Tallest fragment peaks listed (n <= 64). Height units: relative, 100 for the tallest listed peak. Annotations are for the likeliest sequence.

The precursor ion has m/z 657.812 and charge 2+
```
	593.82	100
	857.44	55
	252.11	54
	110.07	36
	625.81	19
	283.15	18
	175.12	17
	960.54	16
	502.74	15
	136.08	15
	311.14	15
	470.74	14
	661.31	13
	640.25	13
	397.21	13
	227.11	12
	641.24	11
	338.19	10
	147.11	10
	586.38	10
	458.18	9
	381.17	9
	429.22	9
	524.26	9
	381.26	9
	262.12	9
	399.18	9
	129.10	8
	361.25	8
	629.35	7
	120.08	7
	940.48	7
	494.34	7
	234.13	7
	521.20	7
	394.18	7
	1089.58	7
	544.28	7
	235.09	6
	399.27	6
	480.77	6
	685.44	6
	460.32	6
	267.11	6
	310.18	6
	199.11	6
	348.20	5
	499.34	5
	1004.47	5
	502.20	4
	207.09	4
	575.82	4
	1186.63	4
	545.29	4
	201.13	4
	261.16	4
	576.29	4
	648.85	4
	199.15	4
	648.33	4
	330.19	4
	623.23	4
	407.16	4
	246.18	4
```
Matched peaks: y1 = 175.12 | y2 = 338.19 | y4 = 524.26 | y5 = 661.31 | y7 = 857.44 | y7++ = 429.22 | y8 = 1004.47 | y8++ = 502.74 | b2 = 311.14 | b3 = 458.18 | y8-CH4SO = 940.48 | y8-CH4SO++ = 470.74 | b3-CH4SO = 394.18 | a2 = 283.15 | parent-CH4SO++ = 625.81 | H immonium = 110.07 | F immonium = 120.08 | Y immonium = 136.08
Candidates, best first: {"YFM[Oxidation]PVHGEYR": "high"}
Molecular formula: C61H83N15O16S; Theoretical neutral mass: 1313.5863 Da; Explained intensity: 39%; Organism: Brochothrix thermosphacta; Order not fixed by the main ion series: Y1-F2, P4-V5, G7-E8

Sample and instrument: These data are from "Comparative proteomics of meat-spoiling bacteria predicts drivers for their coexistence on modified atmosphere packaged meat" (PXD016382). Recorded for this sample: material: bacterial cells; medium: meat simulation medium; time: exponential growth phase. The peptides result from digestion with trypsin. Acquired on Q Exactive HF-X with HCD.